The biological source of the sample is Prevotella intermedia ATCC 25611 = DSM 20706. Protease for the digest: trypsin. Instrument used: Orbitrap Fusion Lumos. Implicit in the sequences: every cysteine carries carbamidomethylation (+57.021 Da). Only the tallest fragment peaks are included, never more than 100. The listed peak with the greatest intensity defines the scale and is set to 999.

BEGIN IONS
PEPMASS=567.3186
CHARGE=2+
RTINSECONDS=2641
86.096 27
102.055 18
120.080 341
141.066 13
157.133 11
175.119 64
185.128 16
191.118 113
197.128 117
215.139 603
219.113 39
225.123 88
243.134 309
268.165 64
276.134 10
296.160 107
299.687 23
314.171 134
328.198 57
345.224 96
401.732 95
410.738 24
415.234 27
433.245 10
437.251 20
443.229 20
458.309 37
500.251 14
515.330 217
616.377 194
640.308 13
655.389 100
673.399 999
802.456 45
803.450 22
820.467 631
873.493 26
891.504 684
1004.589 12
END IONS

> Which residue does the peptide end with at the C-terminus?
Arginine, written R.

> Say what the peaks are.
* 175.12 = y1
* 345.22 = y3
* 458.31 = y4
* 515.33 = y5
* 616.38 = y6
* 673.40 = y7
* 820.47 = y8
* 410.74 = y8^2
* 891.50 = y9
* 1004.59 = y10
* 243.13 = b2
* 314.17 = b3
* 328.20 = y3-NH3
* 299.69 = y6-H2O^2
* 655.39 = y7-H2O
* 802.46 = y8-H2O
* 401.73 = y8-H2O^2
* 873.49 = y9-H2O
* 437.25 = y9-H2O^2
* 225.12 = b2-H2O
* 296.16 = b3-H2O
* 443.23 = b4-H2O
* 500.25 = b5-H2O
* 102.06 = a1
* 215.14 = a2
* 157.13 = internal LA-CO
* 185.13 = internal LA
* 191.12 = internal AF-CO
* 219.11 = internal AF
* 276.13 = internal AFG
* 86.10 = immonium L/I
* 120.08 = immonium F

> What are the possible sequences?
{"ELAFGTGLGIR": 0.99}

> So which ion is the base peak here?
Peak at m/z 673.399, assigned y7: the last 7 residues (GTGLGIR), charge 1+.

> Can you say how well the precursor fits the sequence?
Expected m/z 567.3193; deviation -1.2 ppm.